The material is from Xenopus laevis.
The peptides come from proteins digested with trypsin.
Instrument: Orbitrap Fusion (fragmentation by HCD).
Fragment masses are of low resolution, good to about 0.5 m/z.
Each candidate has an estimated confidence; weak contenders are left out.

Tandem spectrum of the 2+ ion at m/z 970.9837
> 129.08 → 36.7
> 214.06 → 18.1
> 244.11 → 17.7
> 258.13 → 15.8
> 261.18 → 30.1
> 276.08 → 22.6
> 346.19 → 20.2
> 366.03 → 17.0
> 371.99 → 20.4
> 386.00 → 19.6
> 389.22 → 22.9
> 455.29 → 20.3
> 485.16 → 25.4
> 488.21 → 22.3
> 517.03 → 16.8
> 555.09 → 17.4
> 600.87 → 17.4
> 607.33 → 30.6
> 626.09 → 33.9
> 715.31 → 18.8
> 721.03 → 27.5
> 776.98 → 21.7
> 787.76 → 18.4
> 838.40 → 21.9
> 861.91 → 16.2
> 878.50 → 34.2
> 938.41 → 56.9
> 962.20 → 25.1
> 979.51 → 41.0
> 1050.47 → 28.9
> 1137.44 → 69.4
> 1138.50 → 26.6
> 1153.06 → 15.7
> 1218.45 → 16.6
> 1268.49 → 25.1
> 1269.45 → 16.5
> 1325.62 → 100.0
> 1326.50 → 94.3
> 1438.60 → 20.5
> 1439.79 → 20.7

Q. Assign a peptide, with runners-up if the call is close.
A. VNSTTIGMSATTGSTSVAQK
Conf.: 0.99

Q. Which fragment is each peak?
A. y1-H2O (129.08); b2 (214.06); y2-NH3 (258.13); y3 (346.19); b5-H2O (485.16); y9 (878.50); y10 (979.51); y11 (1050.47); y12 (1137.44); y12 iso1 (1138.50); y13 (1268.49); y13 iso1 (1269.45); y14 (1325.62); y14 iso1 (1326.50); y15 (1438.60); y15 iso1 (1439.79)

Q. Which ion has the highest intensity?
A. Peak at m/z 1325.62, assigned y14: the last 14 residues (GMSATTGSTSVAQK), charge 1+.

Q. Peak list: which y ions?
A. y3, y9, y10, y11, y12, y13, y14 and y15.

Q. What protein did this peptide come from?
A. Poly [ADP-ribose] polymerase (XELAEV_18019840mg, A0A974HQF0), residues 581 to 600 (shared; other genes: 1).